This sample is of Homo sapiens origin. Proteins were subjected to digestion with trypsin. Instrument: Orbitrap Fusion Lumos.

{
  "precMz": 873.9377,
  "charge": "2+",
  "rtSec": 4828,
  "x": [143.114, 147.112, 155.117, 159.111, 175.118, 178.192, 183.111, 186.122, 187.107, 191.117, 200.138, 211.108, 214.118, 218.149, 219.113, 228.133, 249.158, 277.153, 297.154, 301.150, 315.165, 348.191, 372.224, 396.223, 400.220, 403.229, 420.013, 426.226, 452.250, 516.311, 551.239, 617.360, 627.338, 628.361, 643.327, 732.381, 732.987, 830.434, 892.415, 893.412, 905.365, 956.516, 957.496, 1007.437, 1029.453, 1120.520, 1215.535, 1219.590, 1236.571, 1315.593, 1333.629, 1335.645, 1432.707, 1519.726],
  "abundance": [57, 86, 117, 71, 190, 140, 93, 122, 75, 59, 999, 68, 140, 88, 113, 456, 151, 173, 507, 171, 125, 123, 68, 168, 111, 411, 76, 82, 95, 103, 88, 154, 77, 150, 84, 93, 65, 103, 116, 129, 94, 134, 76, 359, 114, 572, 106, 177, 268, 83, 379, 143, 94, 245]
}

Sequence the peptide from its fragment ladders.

Precursor neutral mass is 1745.861 Da (m/z 873.9377, charge state 2+).

y series read C-terminus first; origin at water plus a proton (19.018):
y1 147.112: +128.094 = K
y2 218.149: +71.037 = A
y4 403.229: +185.080 = tentatively A + N, or G + Q, order unknown
y5 516.311: +113.082 = L/I
y6 617.360: +101.049 = T
y7 732.381: +115.021 = D
y8 892.415: +160.034 = C(+57.02)
y9 1007.437: +115.022 = D
y10 1120.520: +113.083 = L/I
y11 1219.590: +99.070 = V
y12 1333.629: +114.039 = N
y13 1432.707: +99.078 = V
y14 1519.726: +87.019 = S
Last y ion to MH+: 227.14 = tentatively A + R, or L/I + N, or Q + V, order unknown

b series, N-terminal end first, starting from the mass of a proton (1.007):
b2 228.133: +227.126 = tentatively A + R, or L/I + N, or Q + V, order unknown
b3 315.165: +87.032 = S
b? 627.338: +312.173 = unidentified residues

From these steps alone: [227.126 Da]SVNVLDC[+57.0215]DTL[185.080 Da]AK. Leu and Ile weigh the same, so both are written L.

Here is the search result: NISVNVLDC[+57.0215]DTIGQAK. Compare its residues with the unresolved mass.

- NI: calculated 227.127, observed 227.126
- GQ: calculated 185.080, observed 185.080
Its calculated mass is 1745.862 Da, and the precursor gives 1745.861.

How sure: 99%
Marked peaks:
m/z 147.112: y1
m/z 218.149: y2
m/z 403.229: y4
m/z 516.311: y5
m/z 617.360: y6
m/z 732.381: y7
m/z 892.415: y8
m/z 1007.437: y9
m/z 1120.520: y10
m/z 1219.590: y11
m/z 1333.629: y12
m/z 1432.707: y13
m/z 1519.726: y14
m/z 228.133: b2
m/z 315.165: b3
m/z 627.338: b6
m/z 211.108: b2-NH3
m/z 297.154: b3-H2O
m/z 396.223: b4-H2O
m/z 200.138: a2
m/z 159.111: int. SV-CO
m/z 186.122: int. VN-CO
m/z 187.107: int. SV
m/z 214.118: int. VN
m/z 301.150: int. SVN
m/z 893.412: y8 isotope